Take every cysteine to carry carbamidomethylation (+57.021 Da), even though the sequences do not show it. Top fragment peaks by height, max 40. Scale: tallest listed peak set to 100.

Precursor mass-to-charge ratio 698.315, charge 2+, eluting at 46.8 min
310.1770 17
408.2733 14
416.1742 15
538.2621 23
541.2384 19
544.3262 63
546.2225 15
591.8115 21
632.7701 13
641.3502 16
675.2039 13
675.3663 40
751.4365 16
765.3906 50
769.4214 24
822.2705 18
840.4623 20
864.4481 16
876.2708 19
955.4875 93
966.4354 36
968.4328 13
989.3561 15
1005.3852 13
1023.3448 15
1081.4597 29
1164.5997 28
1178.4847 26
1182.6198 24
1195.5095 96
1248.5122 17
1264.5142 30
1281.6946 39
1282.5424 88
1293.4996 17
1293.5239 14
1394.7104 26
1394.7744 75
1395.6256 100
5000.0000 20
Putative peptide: LSNDCMMHFLK, probability 0.99
Monoisotopic mass: 1394.6145 Da
Matched intensity: 46%
Cleavages seen: 7 of 10
Stretches of unproven order: C5-M6, F9-K11
Ions assigned: int(MHF) 416.1742 | y8^2 541.2384 | y4 544.3262 | y10-H2O^2 632.7701 | y5 675.3663 | y7 966.4354 | b8 989.3561 | y8 1081.4597 | y9-NH3 1178.4847 | y9 1195.5095 | y10-H2O 1264.5142 | y10 1282.5424 | p 1395.6256
Probable co-eluting peptide: LVNIDATHIVDGK (2+), giving y7 769.4214 | y8 840.4623 | y9 955.4875 | y11 1182.6198

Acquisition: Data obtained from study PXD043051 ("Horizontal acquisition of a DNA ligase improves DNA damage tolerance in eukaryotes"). Organism: Adineta vaga. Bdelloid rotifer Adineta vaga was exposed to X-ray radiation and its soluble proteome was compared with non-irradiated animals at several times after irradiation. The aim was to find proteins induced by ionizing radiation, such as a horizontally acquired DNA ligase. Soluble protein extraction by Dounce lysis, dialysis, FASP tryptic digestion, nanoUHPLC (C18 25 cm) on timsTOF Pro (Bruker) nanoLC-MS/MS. Sample conditions: material: whole animal soluble protein extract. The proteins were cleaved with trypsin. MS used: timsTOF Pro.